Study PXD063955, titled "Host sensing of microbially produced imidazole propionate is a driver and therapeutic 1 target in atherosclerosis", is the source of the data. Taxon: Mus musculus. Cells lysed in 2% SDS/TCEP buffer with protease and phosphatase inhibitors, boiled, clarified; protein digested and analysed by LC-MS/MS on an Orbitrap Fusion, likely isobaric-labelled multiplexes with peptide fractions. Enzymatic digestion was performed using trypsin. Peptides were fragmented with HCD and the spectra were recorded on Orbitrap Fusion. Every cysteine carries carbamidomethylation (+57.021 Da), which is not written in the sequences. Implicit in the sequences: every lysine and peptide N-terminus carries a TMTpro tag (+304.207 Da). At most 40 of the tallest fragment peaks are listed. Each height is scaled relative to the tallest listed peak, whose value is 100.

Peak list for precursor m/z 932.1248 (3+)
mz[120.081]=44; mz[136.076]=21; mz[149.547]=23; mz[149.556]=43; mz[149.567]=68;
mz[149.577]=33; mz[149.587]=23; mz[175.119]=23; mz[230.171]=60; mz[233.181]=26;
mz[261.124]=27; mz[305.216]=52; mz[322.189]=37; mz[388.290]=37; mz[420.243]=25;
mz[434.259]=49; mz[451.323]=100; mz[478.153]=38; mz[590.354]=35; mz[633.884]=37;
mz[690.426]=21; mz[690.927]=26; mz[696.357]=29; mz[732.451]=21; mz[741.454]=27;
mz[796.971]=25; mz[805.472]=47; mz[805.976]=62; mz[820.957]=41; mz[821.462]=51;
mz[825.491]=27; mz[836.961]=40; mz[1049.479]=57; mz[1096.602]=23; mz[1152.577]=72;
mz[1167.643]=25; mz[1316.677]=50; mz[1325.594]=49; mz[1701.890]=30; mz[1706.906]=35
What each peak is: 120.081 [imm(F)], 136.076 [imm(Y)], 305.216 [intact tag], 420.243 [b1], 451.323 [y1], 590.354 [b3], 1049.479 [b7], 1096.602 [y7], 1325.594 [b9]
Candidate: DAVNDDDFEPYLSSQTNQK
Match confidence: 90%
Next best: none
Formula: C108[13C]14H186N26[15N]4O44
Share of listed intensity explained: 26%
Bonds covered: 6 of 18
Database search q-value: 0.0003
Taxon: Mus musculus
Precursor neutral mass: 2793.353 Da